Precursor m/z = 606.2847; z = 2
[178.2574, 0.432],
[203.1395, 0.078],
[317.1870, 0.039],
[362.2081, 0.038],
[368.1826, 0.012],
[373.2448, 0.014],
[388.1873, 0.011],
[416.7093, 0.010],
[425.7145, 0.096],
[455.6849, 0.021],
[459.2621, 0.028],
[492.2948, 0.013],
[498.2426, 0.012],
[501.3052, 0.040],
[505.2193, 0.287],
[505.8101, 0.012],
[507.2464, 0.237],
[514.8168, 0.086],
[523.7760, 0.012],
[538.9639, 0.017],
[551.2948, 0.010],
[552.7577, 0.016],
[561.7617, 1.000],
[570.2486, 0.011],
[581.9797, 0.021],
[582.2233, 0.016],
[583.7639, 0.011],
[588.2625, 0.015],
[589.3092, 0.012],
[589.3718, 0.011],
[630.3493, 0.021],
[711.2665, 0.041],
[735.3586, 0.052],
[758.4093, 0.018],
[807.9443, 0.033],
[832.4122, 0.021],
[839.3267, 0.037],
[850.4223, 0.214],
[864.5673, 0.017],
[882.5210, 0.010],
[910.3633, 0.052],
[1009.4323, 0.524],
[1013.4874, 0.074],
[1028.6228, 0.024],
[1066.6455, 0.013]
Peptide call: FM(ox)ESAEQAVLA
Reliability: firm, 99%
Elemental formula: C52H82N12O19S; Error: +0.7 ppm; Bond coverage: 5 of 10; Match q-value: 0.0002; Order not fixed by the main ion series: F1-A5, L10-A11
Marked peaks: {"y2": 203.1395, "y4": 373.2448, "y5": 501.3052, "y6": 630.3493, "b5": 582.2233, "b6": 711.2665, "b7": 839.3267, "b8": 910.3633, "b9": 1009.4323}

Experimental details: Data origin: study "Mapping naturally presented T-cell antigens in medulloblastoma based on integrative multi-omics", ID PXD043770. Species sampled: Homo sapiens. Sample details: material: brain tumor tissue; clinical group: medulloblastoma; extract: HLA class I immunoprecipitation (W6/32). The experiment did not involve protease digestion of the sample. The instrument in this experiment was Orbitrap Fusion Lumos; ions were fragmented by CID.